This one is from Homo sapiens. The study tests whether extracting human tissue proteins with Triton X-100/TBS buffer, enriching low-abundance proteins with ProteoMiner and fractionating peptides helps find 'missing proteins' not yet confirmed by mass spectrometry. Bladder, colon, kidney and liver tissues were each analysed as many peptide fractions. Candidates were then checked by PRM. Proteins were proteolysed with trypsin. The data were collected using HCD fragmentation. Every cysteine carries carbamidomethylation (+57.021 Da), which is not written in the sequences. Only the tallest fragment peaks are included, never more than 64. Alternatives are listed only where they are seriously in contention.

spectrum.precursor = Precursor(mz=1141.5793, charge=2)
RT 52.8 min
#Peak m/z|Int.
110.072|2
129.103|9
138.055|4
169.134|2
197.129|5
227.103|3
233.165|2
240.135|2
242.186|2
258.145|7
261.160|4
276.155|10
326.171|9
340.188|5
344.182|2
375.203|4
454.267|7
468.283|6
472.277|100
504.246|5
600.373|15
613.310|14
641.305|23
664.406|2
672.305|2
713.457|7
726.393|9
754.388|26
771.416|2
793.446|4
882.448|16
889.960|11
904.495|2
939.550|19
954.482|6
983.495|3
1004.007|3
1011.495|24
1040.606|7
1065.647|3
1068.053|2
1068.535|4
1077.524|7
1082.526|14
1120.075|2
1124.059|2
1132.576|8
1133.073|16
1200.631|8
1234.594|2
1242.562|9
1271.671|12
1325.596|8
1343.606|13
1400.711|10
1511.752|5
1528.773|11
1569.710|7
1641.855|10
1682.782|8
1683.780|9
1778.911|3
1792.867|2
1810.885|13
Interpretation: FLNEHLQEACTPELKPVEK
Assignment confidence: firm, 99%
Cleavages seen: 16 of 18
Protein match: Activating signal cointegrator 1 complex subunit 3 (ASCC3, Q8N3C0)
Taxon: Homo sapiens
Fragment assignments: imm(H) (110.072) | y1-H2O (129.103) | internal PV-CO (169.134) | internal PV (197.129) | internal PE (227.103) | a2 (233.165) | internal LK (242.186) | y2-H2O (258.145) | b2 (261.160) | y2 (276.155) | internal PVE (326.171) | internal PEL (340.188) | b3 (375.203) | y4-H2O (454.267) | internal PELK (468.283) | y4 (472.277) | b4 (504.246) | y5 (600.373) | a5 (613.310) | b5 (641.305) | internal PELKPV (664.406) | b11++ (672.305) | y6 (713.457) | a6 (726.393) | b6 (754.388) | b7 (882.448) | y15++ (889.960) | y8 (939.550) | a8 (983.495) | b17++ (1004.007) | b8 (1011.495) | y9 (1040.606) | y18++ (1068.053) | b18++ (1068.535) | b9 (1082.526) | p-H2O++ (1132.576) | p-NH3++ (1133.073) | y10 (1200.631) | b10 (1242.562) | y11 (1271.671) | b11-H2O (1325.596) | b11 (1343.606) | y12 (1400.711) | y13-NH3 (1511.752) | y13 (1528.773) | b13 (1569.710) | y14 (1641.855) | b14 (1682.782) | b14 13C (1683.780) | y15 (1778.911) | b15-H2O (1792.867) | b15 (1810.885)